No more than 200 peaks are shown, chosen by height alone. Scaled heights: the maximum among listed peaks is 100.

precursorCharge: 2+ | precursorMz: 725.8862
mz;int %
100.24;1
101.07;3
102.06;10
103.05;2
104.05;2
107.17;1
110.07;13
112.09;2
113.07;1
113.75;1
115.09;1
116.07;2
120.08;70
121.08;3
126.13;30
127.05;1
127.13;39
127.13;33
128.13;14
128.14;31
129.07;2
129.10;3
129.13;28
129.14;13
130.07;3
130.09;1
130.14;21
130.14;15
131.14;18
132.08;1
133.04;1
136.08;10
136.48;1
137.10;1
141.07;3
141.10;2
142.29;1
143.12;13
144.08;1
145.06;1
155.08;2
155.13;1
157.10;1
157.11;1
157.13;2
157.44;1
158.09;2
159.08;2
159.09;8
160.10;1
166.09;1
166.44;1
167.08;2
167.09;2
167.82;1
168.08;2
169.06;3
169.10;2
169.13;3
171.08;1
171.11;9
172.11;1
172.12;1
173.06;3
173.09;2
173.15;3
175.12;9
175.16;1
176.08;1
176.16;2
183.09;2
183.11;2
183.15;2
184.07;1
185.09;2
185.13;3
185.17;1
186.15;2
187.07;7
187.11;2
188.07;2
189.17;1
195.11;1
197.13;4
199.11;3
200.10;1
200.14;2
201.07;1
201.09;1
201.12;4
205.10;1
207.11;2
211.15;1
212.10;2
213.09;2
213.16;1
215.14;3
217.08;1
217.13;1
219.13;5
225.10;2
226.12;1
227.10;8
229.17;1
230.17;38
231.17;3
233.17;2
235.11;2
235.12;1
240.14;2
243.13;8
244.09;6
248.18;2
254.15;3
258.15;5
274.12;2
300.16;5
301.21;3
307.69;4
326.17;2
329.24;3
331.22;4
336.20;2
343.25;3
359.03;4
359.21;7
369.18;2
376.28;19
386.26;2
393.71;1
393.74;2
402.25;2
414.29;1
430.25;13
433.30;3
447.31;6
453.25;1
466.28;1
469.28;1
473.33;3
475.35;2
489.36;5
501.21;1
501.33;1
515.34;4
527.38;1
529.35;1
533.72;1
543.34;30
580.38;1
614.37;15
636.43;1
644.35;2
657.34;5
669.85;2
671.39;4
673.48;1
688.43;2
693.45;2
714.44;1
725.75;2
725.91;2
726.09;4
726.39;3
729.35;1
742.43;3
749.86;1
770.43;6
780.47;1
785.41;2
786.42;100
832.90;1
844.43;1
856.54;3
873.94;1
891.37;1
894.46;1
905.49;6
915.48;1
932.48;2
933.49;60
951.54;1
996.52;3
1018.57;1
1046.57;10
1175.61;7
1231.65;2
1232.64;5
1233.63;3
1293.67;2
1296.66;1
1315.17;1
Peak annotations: y2+ +LS (219.13), b1+ +[+229.1629]-E (359.21), b2+ +A (430.25), b3+ +I (543.34), b4+ +A (614.37), b5+ +G (671.39), b6+ +D (786.42), b7+ +F (933.49), b8+ +L (1046.57), b9+ +E (1175.61), b10+ +G (1232.64), y2-H2O+ (201.12), y3-H2O+ (258.15), b7-H2O+ (915.48), a1+ (331.22), a2+ (402.25), a3+ (515.34), a7+ (905.49), int. AG-CO (101.07), int. AG (129.07), int. GL-CO (143.12), int. GD-CO (145.06), int. AI-CO (157.13), int. EG-CO (159.08), int. EG-H2O (169.06), int. GL (171.11), int. GD (173.06), int. AI (185.13), int. EG (187.07), int. LE-CO (215.14), int. LE (243.13), int. AGD (244.09), int. LEG (300.16), E immonium (102.06), F immonium (120.08), tag ion (230.17), reporter (126.13), reporter (127.13), reporter (127.13), reporter (128.13), reporter (128.14), reporter (129.13), reporter (129.14), reporter (130.14), reporter (130.14), reporter (131.14), F immonium 13C (121.08), int. GL 13C (172.12), tag ion 13C (231.17)
Potential peptides:
1) [+229.1629]-EAIAGDFLEGLS (very strong)
Calculated monoisotopic mass: 1449.7554 Da | Error: +1.7 ppm | Bonds covered: 10 of 11 | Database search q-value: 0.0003 | Organism: Cupriavidus necator | Measured neutral mass: 1449.758 Da | Stretches of unproven order: L11-S12

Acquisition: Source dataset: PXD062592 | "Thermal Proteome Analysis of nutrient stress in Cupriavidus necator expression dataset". The sample comes from Cupriavidus necator H16. Sample conditions: strain: H16; material: cells. Enzymatic digestion was performed using trypsin. Instrument used: Q Exactive. Multiply charged fragments may be listed at their singly charged m/z, since the data were charge-deconvoluted.